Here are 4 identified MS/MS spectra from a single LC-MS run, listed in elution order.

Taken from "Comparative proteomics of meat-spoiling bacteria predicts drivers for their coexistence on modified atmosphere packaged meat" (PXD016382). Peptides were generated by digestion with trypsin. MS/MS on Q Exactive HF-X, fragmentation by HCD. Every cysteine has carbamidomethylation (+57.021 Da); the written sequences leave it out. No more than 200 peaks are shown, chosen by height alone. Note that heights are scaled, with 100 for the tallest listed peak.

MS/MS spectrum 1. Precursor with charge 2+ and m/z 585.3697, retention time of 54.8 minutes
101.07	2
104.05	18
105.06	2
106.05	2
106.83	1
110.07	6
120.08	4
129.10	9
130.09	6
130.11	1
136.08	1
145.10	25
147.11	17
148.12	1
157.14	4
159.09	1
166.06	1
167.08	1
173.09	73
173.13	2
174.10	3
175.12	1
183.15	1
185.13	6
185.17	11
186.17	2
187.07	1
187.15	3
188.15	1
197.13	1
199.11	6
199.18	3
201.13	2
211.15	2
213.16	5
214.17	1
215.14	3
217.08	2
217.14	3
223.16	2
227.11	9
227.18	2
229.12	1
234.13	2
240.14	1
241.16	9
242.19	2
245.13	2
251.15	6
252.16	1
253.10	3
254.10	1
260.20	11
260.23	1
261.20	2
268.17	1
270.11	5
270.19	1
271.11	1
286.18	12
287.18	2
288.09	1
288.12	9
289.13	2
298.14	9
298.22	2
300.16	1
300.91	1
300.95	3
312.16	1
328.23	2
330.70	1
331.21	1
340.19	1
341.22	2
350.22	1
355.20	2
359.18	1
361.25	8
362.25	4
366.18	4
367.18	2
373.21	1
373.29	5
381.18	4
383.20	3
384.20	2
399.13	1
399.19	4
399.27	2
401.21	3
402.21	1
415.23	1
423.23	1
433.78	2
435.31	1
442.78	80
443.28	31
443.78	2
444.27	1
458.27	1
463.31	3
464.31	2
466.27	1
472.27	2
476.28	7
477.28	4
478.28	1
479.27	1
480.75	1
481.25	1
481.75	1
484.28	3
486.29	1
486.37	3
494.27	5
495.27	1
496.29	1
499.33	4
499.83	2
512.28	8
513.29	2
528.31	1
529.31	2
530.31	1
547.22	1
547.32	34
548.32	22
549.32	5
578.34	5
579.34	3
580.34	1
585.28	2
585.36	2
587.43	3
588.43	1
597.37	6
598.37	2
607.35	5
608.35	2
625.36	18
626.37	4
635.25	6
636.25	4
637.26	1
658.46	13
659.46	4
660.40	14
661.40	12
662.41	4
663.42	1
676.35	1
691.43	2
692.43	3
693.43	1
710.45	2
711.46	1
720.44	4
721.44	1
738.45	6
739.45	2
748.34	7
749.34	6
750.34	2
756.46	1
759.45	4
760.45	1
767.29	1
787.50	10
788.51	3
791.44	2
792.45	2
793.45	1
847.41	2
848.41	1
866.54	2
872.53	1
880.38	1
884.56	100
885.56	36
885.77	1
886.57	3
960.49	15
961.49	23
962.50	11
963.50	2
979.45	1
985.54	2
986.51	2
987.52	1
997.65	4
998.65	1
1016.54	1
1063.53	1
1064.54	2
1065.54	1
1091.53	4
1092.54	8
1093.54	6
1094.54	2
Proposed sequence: TAIPEATLLLK - near certain, 99%
Mods: none | Calculated monoisotopic mass: 1168.7067 Da | Share of listed intensity explained: 54%
Fragment annotation: y1-H2O at 129.10 | y1-NH3 at 130.09 | y1-H2O 13C at 130.11 | a2 at 145.10 | y1 at 147.11 | y1 13C at 148.12 | internal AI-CO at 157.14 | b2 at 173.09 | b2 13C at 174.10 | internal IP-CO at 183.15 | internal AI at 185.13 | internal TL-CO at 187.15 | internal TL-CO 13C at 188.15 | internal TL-H2O at 197.13 | internal PE-CO at 199.11 | internal LL-CO at 199.18 | internal IP at 211.15 | internal TL at 215.14 | internal PE at 227.11 | internal LL at 227.18 | y2-H2O at 242.19 | y2 at 260.20 | y2 13C at 261.20 | b3-H2O at 268.17 | b3 at 286.18 | b3 13C at 287.18 | internal PEA at 298.14 | internal TLL at 328.23 | internal IPE at 340.19 | y3 at 373.29 | internal PEAT at 399.19 | internal ATLL at 399.27 | y8-H2O++ at 433.78 | y8++ at 442.78 | y8++ 13C at 443.28 | y8++ 13C2 at 443.78 | y4 at 486.37 | b5-H2O at 494.27 | b5-H2O 13C at 495.27 | y9++ at 499.33 | y9++ 13C at 499.83 | b5 at 512.28 | b5 13C at 513.29 | internal PEATLL at 625.36 | internal PEATLL 13C at 626.37 | y6 at 658.46 | y6 13C at 659.46 | y7 at 787.50 | y7 13C at 788.51 | y8-H2O at 866.54 | y8 at 884.56 | y8 13C at 885.56 | y8 13C2 at 886.57 | y9 at 997.65 | y9 13C at 998.65

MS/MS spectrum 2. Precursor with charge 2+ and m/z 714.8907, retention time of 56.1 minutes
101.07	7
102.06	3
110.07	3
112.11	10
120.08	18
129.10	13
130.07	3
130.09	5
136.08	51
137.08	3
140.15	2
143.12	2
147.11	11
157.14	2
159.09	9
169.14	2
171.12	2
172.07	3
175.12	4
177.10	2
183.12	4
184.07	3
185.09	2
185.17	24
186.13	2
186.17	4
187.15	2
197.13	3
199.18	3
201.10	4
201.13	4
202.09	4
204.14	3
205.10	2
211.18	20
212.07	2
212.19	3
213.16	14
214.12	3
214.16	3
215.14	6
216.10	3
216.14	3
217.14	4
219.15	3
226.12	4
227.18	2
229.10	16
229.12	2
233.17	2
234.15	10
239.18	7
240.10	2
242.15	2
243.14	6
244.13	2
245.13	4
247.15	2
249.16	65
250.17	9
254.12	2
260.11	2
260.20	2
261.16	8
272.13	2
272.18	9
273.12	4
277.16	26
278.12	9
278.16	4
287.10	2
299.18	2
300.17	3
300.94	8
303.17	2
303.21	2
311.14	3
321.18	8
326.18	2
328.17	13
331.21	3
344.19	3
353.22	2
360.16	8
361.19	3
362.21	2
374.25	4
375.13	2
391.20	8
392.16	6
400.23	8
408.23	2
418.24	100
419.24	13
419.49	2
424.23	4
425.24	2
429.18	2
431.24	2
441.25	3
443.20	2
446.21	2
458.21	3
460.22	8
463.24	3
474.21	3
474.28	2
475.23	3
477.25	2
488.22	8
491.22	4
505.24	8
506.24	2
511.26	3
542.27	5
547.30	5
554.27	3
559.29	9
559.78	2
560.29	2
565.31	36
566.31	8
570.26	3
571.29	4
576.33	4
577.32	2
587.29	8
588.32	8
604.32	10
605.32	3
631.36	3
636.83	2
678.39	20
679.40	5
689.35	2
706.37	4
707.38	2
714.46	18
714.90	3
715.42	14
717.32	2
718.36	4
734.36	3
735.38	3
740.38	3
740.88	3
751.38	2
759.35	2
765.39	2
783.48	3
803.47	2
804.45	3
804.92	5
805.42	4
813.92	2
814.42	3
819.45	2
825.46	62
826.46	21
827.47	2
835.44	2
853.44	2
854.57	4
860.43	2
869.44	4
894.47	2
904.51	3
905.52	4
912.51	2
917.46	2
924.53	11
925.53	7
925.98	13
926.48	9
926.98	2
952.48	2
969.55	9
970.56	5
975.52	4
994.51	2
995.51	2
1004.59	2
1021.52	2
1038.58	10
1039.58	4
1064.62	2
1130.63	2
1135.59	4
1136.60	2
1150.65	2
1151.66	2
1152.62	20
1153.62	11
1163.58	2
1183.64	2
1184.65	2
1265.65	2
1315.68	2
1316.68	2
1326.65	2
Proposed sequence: LYNNVFLFPSSK - near certain, 99%
Mods: none | Calculated monoisotopic mass: 1427.7449 Da | Share of listed intensity explained: 56%
Fragment annotation: F immonium at 120.08 | y1-H2O at 129.10 | y1-NH3 at 130.09 | Y immonium at 136.08 | Y immonium 13C at 137.08 | y1 at 147.11 | internal PS at 185.09 | internal NV-CO at 186.13 | internal NN-CO at 201.10 | internal NV at 214.12 | y2-H2O at 216.14 | internal VF-CO at 219.15 | internal NN at 229.10 | internal FL-CO at 233.17 | y2 at 234.15 | internal FP at 245.13 | internal VF at 247.15 | a2 at 249.16 | a2 13C at 250.17 | internal PSS-H2O at 254.12 | internal FL at 261.16 | internal PSS at 272.13 | b2 at 277.16 | internal YN at 278.12 | b2 13C at 278.16 | y3-H2O at 303.17 | y3 at 321.18 | internal NNV at 328.17 | internal NVF at 361.19 | b3 at 391.20 | internal YNN at 392.16 | y4-H2O at 400.23 | internal FLF at 408.23 | y4 at 418.24 | y4 13C at 419.24 | internal NVFL at 474.28 | internal NNVF at 475.23 | a4 at 477.25 | b4-NH3 at 488.22 | b4 at 505.24 | b4 13C at 506.24 | y5-H2O at 547.30 | y5 at 565.31 | y5 13C at 566.31 | b5-NH3 at 587.29 | y6 at 678.39 | y6 13C at 679.40 | b6-NH3 at 734.36 | b6 at 751.38 | y7 at 825.46 | y7 13C at 826.46 | y7 13C2 at 827.47 | y8 at 924.53 | y9 at 1038.58 | y9 13C at 1039.58 | y10-NH3 at 1135.59 | y10-NH3 13C at 1136.60 | y10 at 1152.62 | y10 13C at 1153.62 | y11 at 1315.68 | y11 13C at 1316.68

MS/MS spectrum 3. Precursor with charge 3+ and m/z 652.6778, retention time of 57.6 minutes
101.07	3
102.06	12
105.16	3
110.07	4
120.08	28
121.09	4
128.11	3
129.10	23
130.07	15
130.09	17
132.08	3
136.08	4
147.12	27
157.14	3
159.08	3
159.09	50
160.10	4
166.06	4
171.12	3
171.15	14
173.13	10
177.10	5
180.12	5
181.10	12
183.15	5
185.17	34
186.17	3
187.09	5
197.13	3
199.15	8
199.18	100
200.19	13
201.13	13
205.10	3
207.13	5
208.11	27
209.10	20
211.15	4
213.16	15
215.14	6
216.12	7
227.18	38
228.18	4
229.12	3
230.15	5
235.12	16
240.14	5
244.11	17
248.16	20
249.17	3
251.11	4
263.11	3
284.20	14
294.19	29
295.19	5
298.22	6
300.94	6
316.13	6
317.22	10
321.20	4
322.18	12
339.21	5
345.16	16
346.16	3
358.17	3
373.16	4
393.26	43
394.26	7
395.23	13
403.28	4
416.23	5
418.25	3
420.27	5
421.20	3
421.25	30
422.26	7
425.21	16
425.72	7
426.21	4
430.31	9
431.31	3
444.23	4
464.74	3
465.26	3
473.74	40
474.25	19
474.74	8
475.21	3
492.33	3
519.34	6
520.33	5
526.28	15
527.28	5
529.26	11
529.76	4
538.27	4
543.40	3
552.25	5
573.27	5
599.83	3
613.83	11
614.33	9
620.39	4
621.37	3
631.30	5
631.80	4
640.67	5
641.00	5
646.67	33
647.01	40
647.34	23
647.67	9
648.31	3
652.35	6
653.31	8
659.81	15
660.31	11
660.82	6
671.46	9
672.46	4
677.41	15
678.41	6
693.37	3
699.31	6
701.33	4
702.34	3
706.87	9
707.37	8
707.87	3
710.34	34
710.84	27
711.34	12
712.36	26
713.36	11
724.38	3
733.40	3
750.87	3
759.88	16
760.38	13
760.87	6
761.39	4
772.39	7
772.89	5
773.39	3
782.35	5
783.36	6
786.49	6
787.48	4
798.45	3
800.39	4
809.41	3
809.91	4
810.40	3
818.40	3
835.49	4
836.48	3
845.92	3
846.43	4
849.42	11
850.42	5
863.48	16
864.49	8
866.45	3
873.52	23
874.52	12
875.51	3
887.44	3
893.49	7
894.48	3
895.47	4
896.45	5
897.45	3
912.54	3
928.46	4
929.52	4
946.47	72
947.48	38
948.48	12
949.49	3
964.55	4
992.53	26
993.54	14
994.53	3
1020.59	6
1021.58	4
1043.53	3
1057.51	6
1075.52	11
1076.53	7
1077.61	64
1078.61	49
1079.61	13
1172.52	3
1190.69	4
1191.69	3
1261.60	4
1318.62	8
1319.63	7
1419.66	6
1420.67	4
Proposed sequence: QPIVVTGWEPHWMFTK - near certain, 99%
Mods: none | Calculated monoisotopic mass: 1954.9764 Da | Share of listed intensity explained: 63%
Fragment annotation: a1 at 101.07 | E immonium at 102.06 | H immonium at 110.07 | F immonium at 120.08 | F immonium 13C at 121.09 | y1-H2O at 129.10 | y1-NH3 at 130.09 | y1 at 147.12 | internal TG at 159.08 | W immonium at 159.09 | W immonium 13C at 160.10 | internal VV-CO at 171.15 | internal VT-CO at 173.13 | internal PI-CO at 183.15 | internal IV-CO at 185.17 | internal IV-CO 13C at 186.17 | internal VV at 199.15 | internal VT at 201.13 | internal PH-CO at 207.13 | b2-H2O at 208.11 | b2-NH3 at 209.10 | internal PI at 211.15 | internal IV at 213.16 | internal GW-CO at 216.12 | y2-H2O at 230.15 | internal PH at 235.12 | internal GW at 244.11 | y2 at 248.16 | y2 13C at 249.17 | internal WE at 316.13 | b3-H2O at 321.20 | b3-NH3 at 322.18 | b3 at 339.21 | internal TGW at 345.16 | internal TGW 13C at 346.16 | internal GWE at 373.16 | y3 at 395.23 | b4-H2O at 420.27 | internal PHW at 421.20 | b4-NH3 at 421.25 | b4-NH3 13C at 422.26 | y6++ at 425.21 | y6++ 13C at 425.72 | y6++ 13C2 at 426.21 | internal VTGW at 444.23 | y7-H2O++ at 464.74 | y7++ at 473.74 | b5-H2O at 519.34 | y4 at 526.28 | y4 13C at 527.28 | y8-H2O++ at 529.26 | y8-H2O++ 13C at 529.76 | y8++ at 538.27 | internal PHWM at 552.25 | b11-H2O++ at 613.83 | b11-H2O++ 13C at 614.33 | b6-NH3 at 621.37 | y9++ at 631.30 | y9++ 13C at 631.80 | precursor-H2O+++ at 646.67 | precursor-H2O+++ 13C at 647.01 | precursor-H2O+++ 13C2 at 647.34 | precursor-H2O+++ 13C3 at 647.67 | y10++ at 659.81 | y10++ 13C at 660.31 | y10++ 13C2 at 660.82 | b7-H2O at 677.41 | b7-H2O 13C at 678.41 | internal PHWMF at 699.31 | y11-H2O++ at 701.33 | b12-H2O++ at 706.87 | b12-H2O++ 13C at 707.37 | b12-H2O++ 13C2 at 707.87 | y11++ at 710.34 | y11++ 13C at 710.84 | y11++ 13C2 at 711.34 | y5 at 712.36 | y5 13C at 713.36 | y12-H2O++ at 750.87 | y12++ at 759.88 | y12++ 13C at 760.38 | y12++ 13C2 at 760.87 | b13-H2O++ at 772.39 | b13-H2O++ 13C at 772.89 | b13-H2O++ 13C2 at 773.39 | y13++ at 809.41 | y13++ 13C at 809.91 | b14-H2O++ at 845.92 | b14-H2O++ 13C at 846.43 | y6 at 849.42 | y6 13C at 850.42 | b8-H2O at 863.48 | b8-H2O 13C at 864.49 | b15-H2O++ at 896.45 | y7-H2O at 928.46 | y7 at 946.47 | y7 13C at 947.48 | y7 13C2 at 948.48 | b9-H2O at 992.53 | b9-H2O 13C at 993.54 | y8-H2O at 1057.51 | y8 at 1075.52 | y8 13C at 1076.53 | y9 at 1261.60 | y10 at 1318.62 | y10 13C at 1319.63 | y11 at 1419.66 | y11 13C at 1420.67

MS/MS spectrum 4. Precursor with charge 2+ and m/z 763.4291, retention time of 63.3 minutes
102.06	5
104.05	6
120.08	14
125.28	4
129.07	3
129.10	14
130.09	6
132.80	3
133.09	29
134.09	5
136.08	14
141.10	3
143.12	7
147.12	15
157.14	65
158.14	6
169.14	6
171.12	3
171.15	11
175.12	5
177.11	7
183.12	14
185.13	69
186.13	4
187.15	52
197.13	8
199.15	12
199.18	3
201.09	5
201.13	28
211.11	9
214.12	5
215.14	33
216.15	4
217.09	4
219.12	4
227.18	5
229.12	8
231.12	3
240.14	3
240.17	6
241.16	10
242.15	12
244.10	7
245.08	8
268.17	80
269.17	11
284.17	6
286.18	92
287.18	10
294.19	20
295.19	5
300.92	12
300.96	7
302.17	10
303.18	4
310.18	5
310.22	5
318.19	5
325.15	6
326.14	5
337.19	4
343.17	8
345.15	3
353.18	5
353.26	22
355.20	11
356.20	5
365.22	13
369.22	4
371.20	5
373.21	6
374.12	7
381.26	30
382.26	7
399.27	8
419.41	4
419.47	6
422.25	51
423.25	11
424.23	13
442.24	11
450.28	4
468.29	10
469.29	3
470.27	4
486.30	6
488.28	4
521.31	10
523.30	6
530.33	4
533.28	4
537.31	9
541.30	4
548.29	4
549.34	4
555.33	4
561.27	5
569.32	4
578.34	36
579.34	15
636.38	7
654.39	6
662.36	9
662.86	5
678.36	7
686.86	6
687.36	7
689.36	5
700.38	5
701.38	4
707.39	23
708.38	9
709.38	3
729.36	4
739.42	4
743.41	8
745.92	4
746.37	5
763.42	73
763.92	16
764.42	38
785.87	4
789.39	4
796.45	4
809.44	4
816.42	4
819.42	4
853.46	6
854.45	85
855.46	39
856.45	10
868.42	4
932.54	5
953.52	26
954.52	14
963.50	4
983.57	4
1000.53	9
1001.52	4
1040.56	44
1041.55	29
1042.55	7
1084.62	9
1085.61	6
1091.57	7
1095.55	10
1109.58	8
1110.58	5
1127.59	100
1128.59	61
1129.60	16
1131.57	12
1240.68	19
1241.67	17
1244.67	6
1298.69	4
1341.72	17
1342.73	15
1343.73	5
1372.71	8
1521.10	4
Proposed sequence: ALTLSSVFEGVGAFK - near certain, 99%
Mods: none | Calculated monoisotopic mass: 1524.8188 Da | Share of listed intensity explained: 64%
Fragment annotation: E immonium at 102.06 | F immonium at 120.08 | internal GA at 129.07 | y1-H2O at 129.10 | y1-NH3 at 130.09 | y1 at 147.12 | a2 at 157.14 | a2 13C at 158.14 | internal LS-H2O at 183.12 | b2 at 185.13 | b2 13C at 186.13 | internal LT-CO at 187.15 | internal LT-H2O at 197.13 | internal LS at 201.13 | internal GVG at 214.12 | internal LT at 215.14 | internal LT 13C at 216.15 | internal AF at 219.12 | b3-H2O at 268.17 | b3-H2O 13C at 269.17 | internal TLS-H2O at 284.17 | b3 at 286.18 | b3 13C at 287.18 | y2 at 294.19 | y2 13C at 295.19 | internal TLS at 302.17 | internal TLS 13C at 303.18 | internal EGVG at 343.17 | y3 at 365.22 | b4-H2O at 381.26 | b4-H2O 13C at 382.26 | b4 at 399.27 | y4 at 422.25 | b5-H2O at 468.29 | b5-H2O 13C at 469.29 | b5 at 486.30 | y5 at 521.31 | b6-H2O at 555.33 | y6 at 578.34 | y6 13C at 579.34 | b7-H2O at 654.39 | y13-H2O++ at 662.36 | y13-H2O++ 13C at 662.86 | y7 at 707.39 | y8 at 854.45 | y8 13C at 855.46 | y8 13C2 at 856.45 | y9 at 953.52 | y9 13C at 954.52 | y10 at 1040.56 | y10 13C at 1041.55 | y10 13C2 at 1042.55 | y11-H2O at 1109.58 | y11-H2O 13C at 1110.58 | y11 at 1127.59 | y11 13C at 1128.59 | y11 13C2 at 1129.60 | y12 at 1240.68 | y12 13C at 1241.67 | y13 at 1341.72 | y13 13C at 1342.73 | y13 13C2 at 1343.73